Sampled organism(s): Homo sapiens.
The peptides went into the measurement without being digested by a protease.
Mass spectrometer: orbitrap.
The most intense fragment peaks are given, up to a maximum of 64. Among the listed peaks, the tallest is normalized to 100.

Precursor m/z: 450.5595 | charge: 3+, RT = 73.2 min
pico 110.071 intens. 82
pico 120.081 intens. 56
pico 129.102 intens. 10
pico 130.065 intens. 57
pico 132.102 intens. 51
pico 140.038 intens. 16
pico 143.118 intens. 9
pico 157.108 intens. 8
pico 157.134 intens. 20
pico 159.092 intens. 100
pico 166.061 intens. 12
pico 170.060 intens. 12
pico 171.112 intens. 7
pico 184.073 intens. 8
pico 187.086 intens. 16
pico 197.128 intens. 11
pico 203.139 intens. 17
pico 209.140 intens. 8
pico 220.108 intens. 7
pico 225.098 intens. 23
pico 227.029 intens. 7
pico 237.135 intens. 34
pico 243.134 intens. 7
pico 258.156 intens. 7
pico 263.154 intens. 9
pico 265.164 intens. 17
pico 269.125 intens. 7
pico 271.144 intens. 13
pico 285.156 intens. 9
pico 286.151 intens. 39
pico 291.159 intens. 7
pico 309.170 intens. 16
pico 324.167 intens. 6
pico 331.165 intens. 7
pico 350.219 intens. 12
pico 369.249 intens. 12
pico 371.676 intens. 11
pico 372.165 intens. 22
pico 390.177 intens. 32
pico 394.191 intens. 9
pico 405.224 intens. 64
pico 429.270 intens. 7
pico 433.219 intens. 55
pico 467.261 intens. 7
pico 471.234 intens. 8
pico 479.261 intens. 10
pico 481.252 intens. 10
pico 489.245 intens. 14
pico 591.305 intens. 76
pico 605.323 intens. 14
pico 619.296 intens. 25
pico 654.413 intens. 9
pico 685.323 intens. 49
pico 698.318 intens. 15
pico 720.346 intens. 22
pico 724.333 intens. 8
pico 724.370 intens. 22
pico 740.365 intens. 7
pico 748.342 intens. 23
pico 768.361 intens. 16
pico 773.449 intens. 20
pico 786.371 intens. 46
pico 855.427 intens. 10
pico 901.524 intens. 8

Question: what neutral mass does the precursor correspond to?
Taking the proton mass 1.00728 off the m/z and then multiplying by 3 gives 1348.657 Da.

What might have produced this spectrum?
REFWEIVHSF
Confidence: firm, 99%

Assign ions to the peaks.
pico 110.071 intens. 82 immonium H
pico 120.081 intens. 56 immonium F
pico 129.102 intens. 10 unassigned
pico 130.065 intens. 57 unassigned
pico 132.102 intens. 51 unassigned
pico 140.038 intens. 16 unassigned
pico 143.118 intens. 9 unassigned
pico 157.108 intens. 8 unassigned
pico 157.134 intens. 20 unassigned
pico 159.092 intens. 100 immonium W
pico 166.061 intens. 12 unassigned
pico 170.060 intens. 12 unassigned
pico 171.112 intens. 7 unassigned
pico 184.073 intens. 8 unassigned
pico 187.086 intens. 16 unassigned
pico 197.128 intens. 11 unassigned
pico 203.139 intens. 17 unassigned
pico 209.140 intens. 8 unassigned
pico 220.108 intens. 7 unassigned
pico 225.098 intens. 23 unassigned
pico 227.029 intens. 7 unassigned
pico 237.135 intens. 34 unassigned
pico 243.134 intens. 7 unassigned
pico 258.156 intens. 7 a_2
pico 263.154 intens. 9 unassigned
pico 265.164 intens. 17 unassigned
pico 269.125 intens. 7 b_2-NH3
pico 271.144 intens. 13 unassigned
pico 285.156 intens. 9 unassigned
pico 286.151 intens. 39 b_2
pico 291.159 intens. 7 unassigned
pico 309.170 intens. 16 unassigned
pico 324.167 intens. 6 internal VHS
pico 331.165 intens. 7 unassigned
pico 350.219 intens. 12 internal IVH
pico 369.249 intens. 12 unassigned
pico 371.676 intens. 11 unassigned
pico 372.165 intens. 22 y_3-H2O
pico 390.177 intens. 32 y_3
pico 394.191 intens. 9 unassigned
pico 405.224 intens. 64 a_3
pico 429.270 intens. 7 unassigned
pico 433.219 intens. 55 b_3
pico 467.261 intens. 7 unassigned
pico 471.234 intens. 8 y_4-H2O
pico 479.261 intens. 10 internal EIVH
pico 481.252 intens. 10 unassigned
pico 489.245 intens. 14 y_4
pico 591.305 intens. 76 a_4
pico 605.323 intens. 14 unassigned
pico 619.296 intens. 25 b_4
pico 654.413 intens. 9 unassigned
pico 685.323 intens. 49 unassigned
pico 698.318 intens. 15 unassigned
pico 720.346 intens. 22 a_5
pico 724.333 intens. 8 unassigned
pico 724.370 intens. 22 unassigned
pico 740.365 intens. 7 unassigned
pico 748.342 intens. 23 b_5
pico 768.361 intens. 16 unassigned
pico 773.449 intens. 20 unassigned
pico 786.371 intens. 46 unassigned
pico 855.427 intens. 10 unassigned
pico 901.524 intens. 8 unassigned

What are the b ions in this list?
b2, b3, b4 and b5.

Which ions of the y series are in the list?
y3 and y4.